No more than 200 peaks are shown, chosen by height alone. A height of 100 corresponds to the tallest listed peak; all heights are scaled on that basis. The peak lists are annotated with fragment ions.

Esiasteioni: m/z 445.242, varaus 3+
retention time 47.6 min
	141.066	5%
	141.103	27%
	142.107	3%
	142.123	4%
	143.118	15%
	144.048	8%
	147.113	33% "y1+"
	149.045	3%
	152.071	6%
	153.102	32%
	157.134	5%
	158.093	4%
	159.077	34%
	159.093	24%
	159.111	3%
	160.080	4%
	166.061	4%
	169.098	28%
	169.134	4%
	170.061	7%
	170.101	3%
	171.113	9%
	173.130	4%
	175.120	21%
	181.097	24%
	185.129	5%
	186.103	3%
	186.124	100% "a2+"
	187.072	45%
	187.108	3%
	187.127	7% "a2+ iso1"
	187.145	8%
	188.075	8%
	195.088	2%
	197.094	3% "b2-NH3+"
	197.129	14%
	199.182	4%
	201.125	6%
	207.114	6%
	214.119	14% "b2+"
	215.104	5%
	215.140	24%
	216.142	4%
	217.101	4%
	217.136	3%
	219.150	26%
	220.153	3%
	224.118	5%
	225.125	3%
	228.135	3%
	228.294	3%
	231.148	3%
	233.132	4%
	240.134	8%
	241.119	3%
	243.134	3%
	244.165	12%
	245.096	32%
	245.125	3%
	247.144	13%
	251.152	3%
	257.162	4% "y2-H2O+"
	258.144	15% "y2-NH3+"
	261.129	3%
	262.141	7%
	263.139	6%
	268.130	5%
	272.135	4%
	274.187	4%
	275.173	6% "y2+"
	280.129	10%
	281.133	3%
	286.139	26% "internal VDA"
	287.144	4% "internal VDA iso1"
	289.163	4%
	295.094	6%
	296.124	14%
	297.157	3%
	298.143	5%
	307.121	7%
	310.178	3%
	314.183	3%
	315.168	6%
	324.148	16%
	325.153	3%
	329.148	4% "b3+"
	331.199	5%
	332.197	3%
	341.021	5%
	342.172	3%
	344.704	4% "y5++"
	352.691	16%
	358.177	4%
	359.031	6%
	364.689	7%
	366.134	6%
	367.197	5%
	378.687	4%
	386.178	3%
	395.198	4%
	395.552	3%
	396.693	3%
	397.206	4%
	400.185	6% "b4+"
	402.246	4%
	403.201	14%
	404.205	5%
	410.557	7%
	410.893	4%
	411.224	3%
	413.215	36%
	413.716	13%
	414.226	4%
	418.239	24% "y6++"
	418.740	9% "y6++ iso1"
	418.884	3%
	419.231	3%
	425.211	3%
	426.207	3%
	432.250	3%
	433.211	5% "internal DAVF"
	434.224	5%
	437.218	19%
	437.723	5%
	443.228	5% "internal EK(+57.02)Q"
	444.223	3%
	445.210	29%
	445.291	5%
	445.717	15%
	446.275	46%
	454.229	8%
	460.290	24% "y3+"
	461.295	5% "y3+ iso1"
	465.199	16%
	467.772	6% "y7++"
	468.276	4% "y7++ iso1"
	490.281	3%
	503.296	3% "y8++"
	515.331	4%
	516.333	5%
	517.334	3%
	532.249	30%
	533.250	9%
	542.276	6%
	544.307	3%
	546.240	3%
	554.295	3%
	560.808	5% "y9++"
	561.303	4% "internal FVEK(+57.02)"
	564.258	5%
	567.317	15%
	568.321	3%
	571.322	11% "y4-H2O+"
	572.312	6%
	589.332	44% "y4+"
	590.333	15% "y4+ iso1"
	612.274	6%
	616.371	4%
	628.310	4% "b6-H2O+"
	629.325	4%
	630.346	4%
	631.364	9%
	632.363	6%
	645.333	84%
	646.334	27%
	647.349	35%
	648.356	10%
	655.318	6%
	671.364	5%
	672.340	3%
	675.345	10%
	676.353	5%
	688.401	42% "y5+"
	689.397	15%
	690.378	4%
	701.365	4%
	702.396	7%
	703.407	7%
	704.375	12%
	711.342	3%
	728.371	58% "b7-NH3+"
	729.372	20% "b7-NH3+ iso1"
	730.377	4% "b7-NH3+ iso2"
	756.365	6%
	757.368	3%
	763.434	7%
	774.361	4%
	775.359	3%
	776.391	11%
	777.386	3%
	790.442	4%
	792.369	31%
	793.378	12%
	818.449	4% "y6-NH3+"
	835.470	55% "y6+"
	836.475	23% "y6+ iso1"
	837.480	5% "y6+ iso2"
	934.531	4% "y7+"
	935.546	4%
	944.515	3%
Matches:
* NVDAVFVEK(+57.02)QK (very likely)
Molecular formula: C59H96N16O19; Monoisotopic mass: 1332.7038 Da; Share of listed intensity explained: 30%; Bond coverage: 9 of 10

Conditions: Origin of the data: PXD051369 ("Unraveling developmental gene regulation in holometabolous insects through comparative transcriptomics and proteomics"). The sample derives from Bombyx mori. The sample: material: whole animal; time: pupa, day 3 post-pupation; stage: pupa. The peptides result from digestion with trypsin. Note that the data were acquired on Orbitrap Exploris 480 with HCD fragmentation.